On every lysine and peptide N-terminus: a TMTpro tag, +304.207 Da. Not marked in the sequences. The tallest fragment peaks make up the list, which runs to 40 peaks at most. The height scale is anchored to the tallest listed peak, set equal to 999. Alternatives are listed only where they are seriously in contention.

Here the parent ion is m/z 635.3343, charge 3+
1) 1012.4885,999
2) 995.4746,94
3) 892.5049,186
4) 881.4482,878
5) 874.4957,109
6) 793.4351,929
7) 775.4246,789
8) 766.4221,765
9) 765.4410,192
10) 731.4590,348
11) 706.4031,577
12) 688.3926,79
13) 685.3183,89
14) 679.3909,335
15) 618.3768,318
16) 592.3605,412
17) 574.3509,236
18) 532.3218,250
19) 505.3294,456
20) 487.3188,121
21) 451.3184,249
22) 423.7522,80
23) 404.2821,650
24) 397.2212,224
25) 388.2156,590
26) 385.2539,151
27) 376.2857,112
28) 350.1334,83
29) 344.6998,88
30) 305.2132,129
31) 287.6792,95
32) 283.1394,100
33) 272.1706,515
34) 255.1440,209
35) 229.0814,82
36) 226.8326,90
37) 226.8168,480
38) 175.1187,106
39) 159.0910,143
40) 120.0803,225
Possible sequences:
- VTSNSVMN(+0.98)SFFIPR, 0.99
Theoretical neutral mass: 1902.9834 Da
Error: -1.2 ppm
Backbone bonds with an ion: 13 of 13
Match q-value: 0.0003
Identified fragments: imm F 120.0803; y1 175.1187; y2-NH3 255.1440; y2 272.1706; intact tag 305.2132; int(N(+0.98)SF) 350.1334; a1 376.2857; y3 385.2539; b1 404.2821; b2-H2O 487.3188; b2 505.3294; y4 532.3218; b3-H2O 574.3509; b3 592.3605; y5 679.3909; b4-H2O 688.3926; b4 706.4031; a5 765.4410; y6 766.4221; b5-H2O 775.4246; b5 793.4351; b6-H2O 874.4957; y7 881.4482; b6 892.5049; y8 1012.4885

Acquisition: Cleaved with trypsin. Source instrument: Orbitrap Fusion Lumos.